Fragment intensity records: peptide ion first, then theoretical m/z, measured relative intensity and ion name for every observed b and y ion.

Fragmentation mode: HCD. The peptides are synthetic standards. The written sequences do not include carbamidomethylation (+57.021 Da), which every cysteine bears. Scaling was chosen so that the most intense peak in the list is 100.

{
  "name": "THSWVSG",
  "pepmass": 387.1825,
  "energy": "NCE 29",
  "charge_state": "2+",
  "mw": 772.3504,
  "data": {"163.071": [100, "y2"], "239.114": [69, "b2"], "256.616": [3, "b4++"], "326.146": [47, "b3"], "349.666": [5, "b6++"], "512.225": [38, "b4"], "611.294": [21, "b5"], "698.326": [1, "b6"]}
}

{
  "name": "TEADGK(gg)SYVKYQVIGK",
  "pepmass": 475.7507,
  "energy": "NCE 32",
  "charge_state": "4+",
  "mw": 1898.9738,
  "data": {"147.113": [26, "y1"], "159.113": [2, "y3++"], "204.134": [82, "y2"], "231.098": [98, "b2"], "302.135": [15, "b3"], "317.218": [44, "y3"], "354.208": [5, "y6++"], "416.287": [25, "y4"], "417.162": [14, "b4"], "418.255": [33, "y7++"], "467.790": [32, "y8++"], "474.183": [4, "b5"], "476.273": [24, "y11+++"], "495.280": [6, "y12+++"], "533.623": [4, "y13+++"], "544.345": [17, "y5"], "549.321": [30, "y9++"], "557.302": [7, "y14+++"], "592.837": [100, "y10++"], "707.409": [75, "y6"], "713.906": [28, "y11++"], "742.417": [19, "y12++"], "799.930": [18, "y13++"], "835.504": [48, "y7"], "934.572": [17, "y8"], "1097.635": [4, "y9"], "1184.667": [10, "y10"]}
}

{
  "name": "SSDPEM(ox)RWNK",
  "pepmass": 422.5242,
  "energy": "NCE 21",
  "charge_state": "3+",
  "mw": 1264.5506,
  "data": {"147.113": [1, "y1"], "175.071": [18, "b2"], "290.098": [5, "b3"], "375.689": [3, "y5++"], "440.211": [2, "y6++"], "488.737": [100, "y7++"], "546.251": [89, "y8++"], "589.767": [37, "y9++"]}
}

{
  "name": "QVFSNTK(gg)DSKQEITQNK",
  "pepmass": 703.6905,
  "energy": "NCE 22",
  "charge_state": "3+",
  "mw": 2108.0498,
  "data": {"147.113": [2, "y1"], "228.134": [26, "b2"], "261.156": [4, "y2"], "375.203": [4, "b3"], "389.214": [2, "y3"], "430.727": [1, "y7++"], "490.262": [7, "y4"], "494.775": [1, "y8++"], "538.291": [19, "y9++"], "595.804": [5, "y10++"], "603.346": [4, "y5"], "625.312": [2, "b10++"], "689.341": [3, "b11++"], "716.873": [7, "y11++"], "732.389": [5, "y6"], "767.397": [12, "y12++"], "824.418": [10, "y13++"], "860.447": [8, "y7"], "867.934": [36, "y14++"], "924.958": [1, "b15++"], "941.469": [100, "y15++"], "991.003": [6, "y16++"], "1034.490": [2, "b8"], "1075.574": [1, "y9"]}
}

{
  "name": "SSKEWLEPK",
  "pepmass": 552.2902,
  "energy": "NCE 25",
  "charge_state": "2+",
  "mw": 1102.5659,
  "data": {"147.113": [5, "y1"], "175.071": [7, "b2"], "244.166": [100, "y2"], "303.166": [8, "b3"], "373.208": [10, "y3"], "432.209": [14, "b4"], "465.258": [62, "y7++"], "479.237": [1, "b8++"], "486.292": [10, "y4"], "508.774": [22, "y8++"], "618.288": [8, "b5"], "672.372": [28, "y5"], "731.372": [13, "b6"], "801.414": [43, "y6"], "860.415": [50, "b7"], "929.509": [12, "y7"], "957.468": [2, "b8"]}
}

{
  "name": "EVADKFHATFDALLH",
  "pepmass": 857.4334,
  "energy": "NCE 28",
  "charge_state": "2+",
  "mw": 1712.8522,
  "data": {"156.077": [100, "y1"], "229.118": [6, "b2"], "269.161": [32, "y2"], "300.155": [2, "b3"], "382.245": [5, "y3"], "415.182": [4, "b4"], "453.282": [10, "y4"], "543.277": [3, "b5"], "568.309": [3, "y5"], "631.296": [3, "b11++"], "650.346": [8, "y11++"], "666.815": [7, "b12++"], "690.346": [9, "b6"], "707.859": [3, "y12++"], "715.377": [5, "y6"], "723.357": [6, "b13++"], "743.378": [6, "y13++"], "779.899": [3, "b14++"], "792.912": [2, "y14++"], "816.425": [7, "y7"], "827.405": [6, "b7"], "887.462": [10, "y8"], "898.442": [5, "b8"], "999.489": [2, "b9"], "1024.521": [13, "y9"], "1146.558": [3, "b10"], "1171.589": [9, "y10"], "1261.585": [5, "b11"], "1299.684": [1, "y11"], "1332.622": [5, "b12"], "1414.711": [1, "y12"], "1445.706": [10, "b13"], "1558.790": [15, "b14"]}
}

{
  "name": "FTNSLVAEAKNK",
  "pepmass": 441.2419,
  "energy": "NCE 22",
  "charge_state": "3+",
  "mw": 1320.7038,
  "data": {"230.648": [2, "y4++"], "249.123": [21, "b2"], "261.156": [3, "y2"], "330.687": [8, "y6++"], "363.166": [1, "b3"], "380.222": [5, "y7++"], "389.251": [2, "y3"], "436.764": [7, "y8++"], "450.198": [3, "b4"], "460.288": [6, "y4"], "480.280": [14, "y9++"], "537.301": [100, "y10++"], "563.282": [4, "b5"], "587.825": [75, "y11++"], "589.330": [7, "y5"], "660.367": [19, "y6"], "662.351": [2, "b6"], "759.436": [8, "y7"], "872.520": [2, "y8"], "959.552": [1, "y9"]}
}

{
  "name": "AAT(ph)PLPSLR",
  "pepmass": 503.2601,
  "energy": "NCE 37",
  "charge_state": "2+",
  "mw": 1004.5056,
  "data": {"143.081": [6, "b2"], "175.119": [10, "y1"], "236.648": [4, "y4++"], "288.203": [3, "y2"], "324.096": [9, "b3"], "341.716": [4, "y6++"], "375.235": [3, "y3"], "472.288": [100, "y4"], "585.372": [21, "y5"], "682.425": [72, "y6"]}
}

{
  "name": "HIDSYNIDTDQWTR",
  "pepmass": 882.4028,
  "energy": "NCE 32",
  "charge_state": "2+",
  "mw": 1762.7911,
  "data": {"175.119": [22, "y1"], "251.150": [100, "b2"], "276.167": [8, "y2"], "366.177": [27, "b3"], "453.209": [8, "b4"], "590.305": [57, "y4"], "730.315": [10, "b6"], "806.379": [34, "y6"], "921.406": [22, "y7"], "1148.533": [18, "y9"], "1311.596": [7, "y10"], "1398.628": [10, "y11"], "1513.655": [17, "y12"]}
}

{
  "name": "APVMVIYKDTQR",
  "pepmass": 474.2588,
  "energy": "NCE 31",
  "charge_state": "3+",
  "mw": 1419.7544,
  "data": {"169.097": [24, "b2"], "175.119": [11, "y1"], "268.166": [4, "b3"], "303.178": [2, "y2"], "324.177": [10, "y5++"], "399.206": [2, "b4"], "404.225": [27, "y3"], "405.709": [18, "y6++"], "462.251": [33, "y7++"], "498.274": [4, "b5"], "511.785": [36, "y8++"], "519.252": [59, "y4"], "577.305": [100, "y9++"], "626.840": [84, "y10++"], "647.347": [40, "y5"], "675.366": [26, "y11++"], "810.410": [58, "y6"], "923.495": [32, "y7"], "1022.563": [13, "y8"], "1153.603": [6, "y9"]}
}

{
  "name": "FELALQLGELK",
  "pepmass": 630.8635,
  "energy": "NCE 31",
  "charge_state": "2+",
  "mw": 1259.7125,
  "data": {"147.113": [9, "y1"], "260.197": [13, "y2"], "277.118": [100, "b2"], "389.239": [3, "y3"], "390.202": [26, "b3"], "400.747": [2, "y7++"], "436.266": [1, "y8++"], "446.261": [20, "y4"], "461.239": [10, "b4"], "559.345": [25, "y5"], "574.324": [2, "b5"], "687.404": [27, "y6"], "702.382": [2, "b6"], "800.488": [52, "y7"], "871.525": [67, "y8"], "984.609": [82, "y9"], "1113.651": [10, "y10"]}
}